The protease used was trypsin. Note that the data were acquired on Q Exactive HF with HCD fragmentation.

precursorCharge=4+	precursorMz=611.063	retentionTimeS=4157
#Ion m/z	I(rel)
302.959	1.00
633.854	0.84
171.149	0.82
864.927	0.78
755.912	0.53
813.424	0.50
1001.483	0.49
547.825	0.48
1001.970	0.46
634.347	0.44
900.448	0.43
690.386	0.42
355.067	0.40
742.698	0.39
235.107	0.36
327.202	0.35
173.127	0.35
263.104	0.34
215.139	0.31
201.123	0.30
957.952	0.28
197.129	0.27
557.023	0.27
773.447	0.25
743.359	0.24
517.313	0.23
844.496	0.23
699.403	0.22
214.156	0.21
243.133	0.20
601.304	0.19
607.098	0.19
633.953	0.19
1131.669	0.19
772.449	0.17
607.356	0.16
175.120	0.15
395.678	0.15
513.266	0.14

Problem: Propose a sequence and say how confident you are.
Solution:
1) VVQLSDACDMLGDHIVLDSVRR (prob. 99%)

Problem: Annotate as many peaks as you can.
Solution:
ion	m/z
a2	171.149
internal LS-CO	173.127
y1	175.120
internal LS	201.123
b3	327.202
y4	517.313
y9 2+	547.825
y11 2+	633.854
y12 2+	690.386
y13 2+	755.912
y14 2+	813.424
y7	844.496
y15 2+	864.927
y16 2+	900.448
y17 2+	957.952
y18 2+	1001.483

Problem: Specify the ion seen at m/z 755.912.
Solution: The ion y13 2+ gives the peak at m/z 755.912; it corresponds to the last 13 residues (MLGDHIVLDSVRR), charge 2+.

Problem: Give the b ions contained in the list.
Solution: b3.